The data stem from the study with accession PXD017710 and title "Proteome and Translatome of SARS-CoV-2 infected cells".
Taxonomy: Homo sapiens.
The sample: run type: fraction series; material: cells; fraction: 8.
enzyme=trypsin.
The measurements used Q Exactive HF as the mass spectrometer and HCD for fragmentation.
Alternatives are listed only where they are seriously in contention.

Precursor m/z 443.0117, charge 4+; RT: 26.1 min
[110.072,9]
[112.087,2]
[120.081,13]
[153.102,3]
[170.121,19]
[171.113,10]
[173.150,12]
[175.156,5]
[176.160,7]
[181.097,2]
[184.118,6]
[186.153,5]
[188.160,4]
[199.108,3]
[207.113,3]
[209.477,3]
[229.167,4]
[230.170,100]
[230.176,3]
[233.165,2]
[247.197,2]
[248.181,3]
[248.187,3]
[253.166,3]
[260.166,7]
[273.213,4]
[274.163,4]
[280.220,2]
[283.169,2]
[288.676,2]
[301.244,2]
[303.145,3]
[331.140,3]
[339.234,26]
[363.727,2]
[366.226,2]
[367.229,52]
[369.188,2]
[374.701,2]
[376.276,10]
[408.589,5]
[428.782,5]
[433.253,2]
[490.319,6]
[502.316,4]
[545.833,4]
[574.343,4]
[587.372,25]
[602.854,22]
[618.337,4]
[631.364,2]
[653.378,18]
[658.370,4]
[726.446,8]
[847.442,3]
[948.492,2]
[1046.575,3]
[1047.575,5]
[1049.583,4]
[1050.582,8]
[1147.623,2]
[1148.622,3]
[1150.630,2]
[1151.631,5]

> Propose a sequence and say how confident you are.
1. [TMT6plex]-HPTGGSFIRPNK[TMT6plex] (prob. 0.99)

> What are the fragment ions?
y1 = 376.276; y2 = 490.319; y3 = 587.372; y5²⁺ = 428.782; y6²⁺ = 502.316; y7²⁺ = 545.833; y8²⁺ = 574.343; y9²⁺ = 602.854; y10²⁺ = 653.378; b1 = 367.229; b1²⁺ = 184.118; b3²⁺ = 283.169; y4-NH3 = 726.446; y4-NH3²⁺ = 363.727; b3-H2O²⁺ = 274.163; b6-H2O²⁺ = 374.701; a1 = 339.234; PT-CO internal = 171.113; PT-H2O internal = 181.097; PT internal = 199.108; H immonium = 110.072; R-NH3 immonium = 112.087; F immonium = 120.081; whole tag = 230.170

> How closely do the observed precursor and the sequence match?
A theoretical m/z of 443.0110 puts the error at +1.5 ppm.